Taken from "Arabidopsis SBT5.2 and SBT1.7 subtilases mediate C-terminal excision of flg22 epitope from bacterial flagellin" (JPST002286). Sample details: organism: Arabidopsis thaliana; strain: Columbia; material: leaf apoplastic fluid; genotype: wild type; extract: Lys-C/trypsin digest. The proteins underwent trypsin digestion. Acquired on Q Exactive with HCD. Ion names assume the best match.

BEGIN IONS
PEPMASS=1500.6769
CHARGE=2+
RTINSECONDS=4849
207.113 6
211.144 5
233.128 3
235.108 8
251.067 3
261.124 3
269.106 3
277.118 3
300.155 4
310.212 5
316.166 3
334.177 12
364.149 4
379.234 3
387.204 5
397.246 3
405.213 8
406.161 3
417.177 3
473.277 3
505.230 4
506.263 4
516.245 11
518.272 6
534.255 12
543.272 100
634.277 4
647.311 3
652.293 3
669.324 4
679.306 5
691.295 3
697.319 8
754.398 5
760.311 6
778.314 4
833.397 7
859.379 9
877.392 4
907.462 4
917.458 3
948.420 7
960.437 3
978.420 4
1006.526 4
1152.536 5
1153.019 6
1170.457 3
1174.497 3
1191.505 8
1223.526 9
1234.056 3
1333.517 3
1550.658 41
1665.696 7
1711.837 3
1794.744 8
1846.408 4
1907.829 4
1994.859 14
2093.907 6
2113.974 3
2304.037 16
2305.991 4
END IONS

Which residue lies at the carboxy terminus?
Lysine, written K.

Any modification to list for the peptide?
Negative.

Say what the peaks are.
1550.658,y12
2304.037,y19
1994.859,y16
534.255,b5
334.177,b3
516.245,b5-H2O
235.108,b2
1191.505,y9
697.319,b6
1794.744,y14
405.213,b4
948.420,y7
833.397,y6
1665.696,y13
518.272,y4
207.113,a2
2093.907,y17
387.204,b4-H2O
679.306,b6-H2O
211.144,PI internal
1152.536,y19 2+
310.212,PIV internal
364.149,AEY internal
1006.526,b9
907.462,b8
506.263,a5
1907.829,y15
300.155,VAE internal
669.324,a6
233.128,YP-CO internal
397.246,PIVS internal
647.311,y5
316.166,b3-H2O
261.124,YP internal
473.277,YPIV internal
1234.056,y20 2+

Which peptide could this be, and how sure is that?
SFVAEYPIVSIEDPFDQDDWEHYAK
Match confidence: 0.99
Other possibilities: none

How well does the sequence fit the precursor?
The theoretical value, m/z 1500.6823, yields a relative error of -3.6 ppm.